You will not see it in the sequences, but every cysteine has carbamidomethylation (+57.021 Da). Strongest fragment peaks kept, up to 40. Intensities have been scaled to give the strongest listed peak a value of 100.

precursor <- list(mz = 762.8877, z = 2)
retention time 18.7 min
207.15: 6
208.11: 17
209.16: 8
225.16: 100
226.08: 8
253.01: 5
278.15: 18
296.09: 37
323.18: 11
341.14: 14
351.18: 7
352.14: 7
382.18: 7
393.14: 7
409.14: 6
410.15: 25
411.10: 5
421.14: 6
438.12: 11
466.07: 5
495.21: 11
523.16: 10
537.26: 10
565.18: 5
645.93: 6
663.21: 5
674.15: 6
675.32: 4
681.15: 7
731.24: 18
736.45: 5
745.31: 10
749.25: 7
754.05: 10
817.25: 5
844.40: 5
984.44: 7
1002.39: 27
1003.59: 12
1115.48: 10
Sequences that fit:
1) SHANIGTIGHVD[Dehydrated]HGK - 90%
Modified residues: dehydration on D12
Formula: C65H101N23O20
Monoisotopic mass: 1523.7593 Da
Intensity explained: 77%
Protein match: Elongation factor Tu (tuf, P33166)
Species: Bacillus subtilis
Fragment matches:
m/z 207.15: b2-H2O
m/z 225.16: b2
m/z 278.15: b3-H2O
m/z 296.09: b3
m/z 323.18: y3-H2O
m/z 341.14: y3
m/z 382.18: a4
m/z 393.14: b4-NH3
m/z 410.15: b4
m/z 411.10: b4 isotope
m/z 421.14: y4-NH3
m/z 438.12: y4
m/z 495.21: a5
m/z 523.16: b5
m/z 537.26: y5
m/z 663.21: b7-H2O
m/z 674.15: y6
m/z 731.24: y7
m/z 754.05: p-H2O++
m/z 844.40: y8
m/z 984.44: y10-H2O
m/z 1002.39: y10
m/z 1003.59: y10 isotope
m/z 1115.48: y11

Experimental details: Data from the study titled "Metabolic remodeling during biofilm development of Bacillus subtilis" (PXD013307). Biological source: Bacillus subtilis subsp. subtilis NCIB 3610 = ATCC 6051 = DSM 10. Sample conditions: strain: NCIB 3610; material: pellicle biofilm cells; time: 32 h. Protease: trypsin. Fragmented by HCD. Fragments were measured at unit resolution, so match them within 0.5 m/z.